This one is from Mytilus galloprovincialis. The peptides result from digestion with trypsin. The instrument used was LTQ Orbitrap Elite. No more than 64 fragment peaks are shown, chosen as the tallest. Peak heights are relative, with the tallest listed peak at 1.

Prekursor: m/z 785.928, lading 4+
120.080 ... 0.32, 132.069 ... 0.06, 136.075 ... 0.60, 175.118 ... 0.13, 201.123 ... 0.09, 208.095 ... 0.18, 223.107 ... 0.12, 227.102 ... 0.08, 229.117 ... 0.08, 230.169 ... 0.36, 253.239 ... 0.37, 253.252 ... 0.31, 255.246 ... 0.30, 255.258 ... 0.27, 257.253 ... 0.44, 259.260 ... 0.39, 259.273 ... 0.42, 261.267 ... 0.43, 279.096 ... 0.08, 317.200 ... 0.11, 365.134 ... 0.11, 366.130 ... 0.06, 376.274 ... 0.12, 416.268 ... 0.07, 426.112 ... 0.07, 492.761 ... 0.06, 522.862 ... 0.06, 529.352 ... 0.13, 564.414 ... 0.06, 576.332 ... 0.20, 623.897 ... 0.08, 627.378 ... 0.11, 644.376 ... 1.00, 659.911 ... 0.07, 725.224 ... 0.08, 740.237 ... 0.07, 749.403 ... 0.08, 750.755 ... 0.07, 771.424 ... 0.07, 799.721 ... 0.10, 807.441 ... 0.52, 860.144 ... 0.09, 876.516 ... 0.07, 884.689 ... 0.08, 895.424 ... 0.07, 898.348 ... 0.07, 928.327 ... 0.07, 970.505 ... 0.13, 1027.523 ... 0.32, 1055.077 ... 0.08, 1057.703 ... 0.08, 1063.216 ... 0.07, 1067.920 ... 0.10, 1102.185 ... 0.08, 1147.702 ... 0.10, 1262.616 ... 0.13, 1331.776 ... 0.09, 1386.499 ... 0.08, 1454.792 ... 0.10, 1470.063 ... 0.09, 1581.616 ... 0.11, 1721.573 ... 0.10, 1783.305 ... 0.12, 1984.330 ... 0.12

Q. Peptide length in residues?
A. It has 21 residues.

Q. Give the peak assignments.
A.
y1 +K[+229.1629]	376.274
y6	1147.702
y7²⁺ +V	623.897
b1 +[+229.1629]-S	317.200
b2 +V	416.268
b3 +L	529.352
b4 +D	644.376
b5 +Y	807.441
b6 +Y	970.505
b7 +G	1027.523
int(SYD)	366.130
imm(F)	120.080
imm(Y)	136.075
cleaved tag	230.169

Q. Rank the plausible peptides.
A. [+229.1629]-SVLDYYGFSYDIIEVNSVNK[+229.1629]K[+229.1629]
Probability: 0.99

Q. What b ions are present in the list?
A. b1, b2, b3, b4, b5, b6 and b7.